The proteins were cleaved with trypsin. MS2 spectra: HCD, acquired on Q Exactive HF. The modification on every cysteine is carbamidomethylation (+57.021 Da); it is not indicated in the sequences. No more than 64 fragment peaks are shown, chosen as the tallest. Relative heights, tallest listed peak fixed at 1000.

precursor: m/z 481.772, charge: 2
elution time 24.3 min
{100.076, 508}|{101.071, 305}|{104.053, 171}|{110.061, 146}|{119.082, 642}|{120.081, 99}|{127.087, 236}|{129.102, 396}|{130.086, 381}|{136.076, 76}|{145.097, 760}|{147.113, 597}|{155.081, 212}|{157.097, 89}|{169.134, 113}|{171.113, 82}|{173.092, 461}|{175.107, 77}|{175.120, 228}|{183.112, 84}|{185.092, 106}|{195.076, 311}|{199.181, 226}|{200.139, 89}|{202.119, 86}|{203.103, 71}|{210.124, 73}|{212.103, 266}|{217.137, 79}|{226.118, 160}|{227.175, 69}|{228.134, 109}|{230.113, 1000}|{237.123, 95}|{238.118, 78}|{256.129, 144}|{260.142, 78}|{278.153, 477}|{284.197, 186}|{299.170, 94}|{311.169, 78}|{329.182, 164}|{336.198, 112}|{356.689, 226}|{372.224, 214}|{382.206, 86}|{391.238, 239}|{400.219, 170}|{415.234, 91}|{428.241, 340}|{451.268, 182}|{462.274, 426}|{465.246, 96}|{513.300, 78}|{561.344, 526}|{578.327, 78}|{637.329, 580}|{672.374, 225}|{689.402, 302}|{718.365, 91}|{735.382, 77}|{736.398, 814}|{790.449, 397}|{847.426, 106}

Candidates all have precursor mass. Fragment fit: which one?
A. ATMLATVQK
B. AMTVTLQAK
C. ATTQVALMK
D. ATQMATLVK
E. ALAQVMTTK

C = ATTQVALMK. Matches (b and y ions) = 3 for A, 1 for B, 8 for C, 3 for D and 1 for E.

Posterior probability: 99%
Ions assigned: a2 = 145.097; y1 = 147.113; y5 = 561.344; y2 = 278.153; b2 = 173.092; y4 = 462.274; y7 = 790.449; y1-H2O = 129.102; y1-NH3 = 130.086; immonium Q = 101.071; y6 = 689.402; y3 = 391.238; y6-NH3 = 672.374; b2-H2O = 155.081; internal VAL = 284.197; immonium M = 104.053; internal TQVA = 400.219; internal TQV = 329.182; b3-H2O = 256.129; internal QVA = 299.170; internal VALM = 415.234; y2-H2O = 260.142; internal TQV-H2O = 311.169